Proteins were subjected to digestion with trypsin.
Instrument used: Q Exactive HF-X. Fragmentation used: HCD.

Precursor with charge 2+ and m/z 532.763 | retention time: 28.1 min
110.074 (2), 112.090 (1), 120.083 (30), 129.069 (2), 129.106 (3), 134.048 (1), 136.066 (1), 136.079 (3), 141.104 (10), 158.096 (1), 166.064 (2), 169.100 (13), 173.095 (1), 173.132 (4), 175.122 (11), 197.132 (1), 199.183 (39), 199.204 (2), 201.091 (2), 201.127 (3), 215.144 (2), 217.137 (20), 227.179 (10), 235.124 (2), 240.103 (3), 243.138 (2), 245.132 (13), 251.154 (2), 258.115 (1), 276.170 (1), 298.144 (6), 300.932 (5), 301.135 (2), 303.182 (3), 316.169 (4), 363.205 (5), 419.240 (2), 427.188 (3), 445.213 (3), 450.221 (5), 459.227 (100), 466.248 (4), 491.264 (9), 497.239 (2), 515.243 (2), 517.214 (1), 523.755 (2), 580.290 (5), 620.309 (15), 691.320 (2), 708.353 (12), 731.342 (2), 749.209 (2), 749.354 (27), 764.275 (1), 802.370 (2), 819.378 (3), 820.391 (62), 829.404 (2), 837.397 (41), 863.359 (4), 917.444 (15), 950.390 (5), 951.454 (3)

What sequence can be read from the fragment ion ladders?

The 2+ precursor ion, m/z 532.763, has neutral mass 1063.511 Da.

y-ion series, C-terminus onward, starting at 19.018 (water plus a proton):
y1 175.122: +156.104 = R
y2 276.170: +101.048 = T
y3 363.205: +87.035 = S
y4 491.264: +128.059 = Q
y5 620.309: +129.045 = E
y6 749.354: +129.045 = E
y7 820.391: +71.037 = A
y8 917.444: +97.053 = P
The last y ion falls 147.07 short of MH+, which corresponds to F

b-ion ladder, read starting at the N-terminus, from a single proton (1.007):
b2 245.132: +244.125 = possibly F + P, or L/I + M
b3 316.169: +71.037 = A
b4 445.213: +129.044 = E

Peptide matched to the spectrum: FPAEEQSTR, computed mass 1063.493 Da.

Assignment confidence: confident
Peak labels: 112.090 [immonium R-NH3] | 120.083 [immonium F] | 141.104 [int(PA-CO)] | 158.096 [y1-NH3] | 169.100 [int(PA)] | 173.095 [int(AE-CO)] | 175.122 [y1] | 201.091 [int(AE)] | 217.137 [a2] | 245.132 [b2] | 276.170 [y2] | 298.144 [int(PAE)] | 316.169 [b3] | 363.205 [y3] | 427.188 [int(PAEE)] | 445.213 [b4] | 450.221 [y8-H2O++] | 459.227 [y8++] | 491.264 [y4] | 523.755 [precursor-H2O++] | 620.309 [y5] | 731.342 [y6-H2O] | 749.354 [y6] | 820.391 [y7] | 917.444 [y8]